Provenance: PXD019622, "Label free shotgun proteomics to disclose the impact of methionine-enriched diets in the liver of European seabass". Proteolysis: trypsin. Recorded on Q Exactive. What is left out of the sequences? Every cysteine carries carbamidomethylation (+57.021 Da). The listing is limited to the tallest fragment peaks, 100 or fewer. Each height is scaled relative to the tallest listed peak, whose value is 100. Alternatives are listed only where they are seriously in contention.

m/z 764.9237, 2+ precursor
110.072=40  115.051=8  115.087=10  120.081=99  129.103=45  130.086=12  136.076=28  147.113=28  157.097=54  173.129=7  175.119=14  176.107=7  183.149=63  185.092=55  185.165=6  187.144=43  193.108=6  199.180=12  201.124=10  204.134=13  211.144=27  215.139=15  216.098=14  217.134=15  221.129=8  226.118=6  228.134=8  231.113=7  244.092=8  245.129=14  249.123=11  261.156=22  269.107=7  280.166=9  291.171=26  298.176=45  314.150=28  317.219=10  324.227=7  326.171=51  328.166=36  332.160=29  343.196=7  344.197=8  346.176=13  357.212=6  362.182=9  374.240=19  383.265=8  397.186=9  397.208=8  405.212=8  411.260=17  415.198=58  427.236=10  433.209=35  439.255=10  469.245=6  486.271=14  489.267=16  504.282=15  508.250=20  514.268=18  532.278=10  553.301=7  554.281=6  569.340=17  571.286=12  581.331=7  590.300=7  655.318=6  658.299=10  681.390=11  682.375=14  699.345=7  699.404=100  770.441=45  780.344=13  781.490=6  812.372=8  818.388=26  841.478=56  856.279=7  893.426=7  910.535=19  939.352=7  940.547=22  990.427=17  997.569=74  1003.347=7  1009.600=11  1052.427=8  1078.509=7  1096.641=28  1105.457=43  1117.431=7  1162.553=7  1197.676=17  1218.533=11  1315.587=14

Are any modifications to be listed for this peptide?
No modifications to list.

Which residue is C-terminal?
The residue is lysine (K).

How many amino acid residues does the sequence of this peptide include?
Peptide length = 15 residues.

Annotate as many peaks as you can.
120.081 immonium F
129.103 y1-H2O
130.086 y1-NH3
147.113 y1
157.097 a2
173.129 internal TV-CO
183.149 internal PL-CO
185.092 b2
201.124 internal TV
211.144 internal PL
217.134 internal PF-CO
221.129 internal FT-CO
228.134 internal LN
231.113 internal FT-H2O
245.129 internal PF
249.123 internal FT
261.156 y2
314.150 b3-H2O
326.171 internal PLD
328.166 internal PFT-H2O
332.160 b3
346.176 internal PFT
357.212 y3-NH3
374.240 y3
397.208 internal APLD
405.212 a4
415.198 b4-H2O
433.209 b4
439.255 internal PLDL
489.267 y4
504.282 a5
514.268 b5-H2O
532.278 b5
553.301 internal PLDLN
571.286 b6-H2O
681.390 y6-H2O
682.375 y6-NH3
699.404 y6
770.441 y7
841.478 y8
940.547 y9
997.569 y10
1096.641 y11
1197.676 y12

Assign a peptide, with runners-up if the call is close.
SPFTVGVAAPLDLNK
Chance of being right: 99%

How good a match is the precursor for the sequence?
Computed m/z 764.9221, giving +2.1 ppm error.

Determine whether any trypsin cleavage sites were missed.
It has none.